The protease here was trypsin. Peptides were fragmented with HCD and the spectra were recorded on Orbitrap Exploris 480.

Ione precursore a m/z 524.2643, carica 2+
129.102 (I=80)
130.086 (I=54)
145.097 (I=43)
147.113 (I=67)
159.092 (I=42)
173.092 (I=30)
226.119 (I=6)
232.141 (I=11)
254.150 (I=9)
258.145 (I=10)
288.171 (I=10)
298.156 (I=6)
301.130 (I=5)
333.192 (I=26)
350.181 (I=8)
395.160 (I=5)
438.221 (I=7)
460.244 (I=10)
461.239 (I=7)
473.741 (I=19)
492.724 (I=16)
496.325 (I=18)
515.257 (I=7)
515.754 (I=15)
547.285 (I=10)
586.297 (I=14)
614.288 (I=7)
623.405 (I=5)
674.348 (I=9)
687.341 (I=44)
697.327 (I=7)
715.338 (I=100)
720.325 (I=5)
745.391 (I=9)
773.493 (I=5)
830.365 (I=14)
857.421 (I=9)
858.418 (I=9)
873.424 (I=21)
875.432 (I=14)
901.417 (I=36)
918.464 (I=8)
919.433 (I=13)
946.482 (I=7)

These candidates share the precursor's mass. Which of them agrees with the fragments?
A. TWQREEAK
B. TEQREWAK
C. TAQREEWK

C
In terms of matched b and y ions, the counts are 5 for A, 6 for B and 10 for C.

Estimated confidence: confident
Labelled peaks:
715.338,b6
129.102,y1-H2O
147.113,y1
130.086,y1-NH3
687.341,a6
145.097,a2
159.092,immonium W
901.417,b7
173.092,b2
333.192,y2
873.424,a7
473.741,y7²⁺
515.754,precursor-NH3²⁺
875.432,y6
586.297,b5
858.418,y6-NH3
857.421,y6-H2O
438.221,y6²⁺
946.482,y7
515.257,precursor-H2O²⁺
697.327,b6-H2O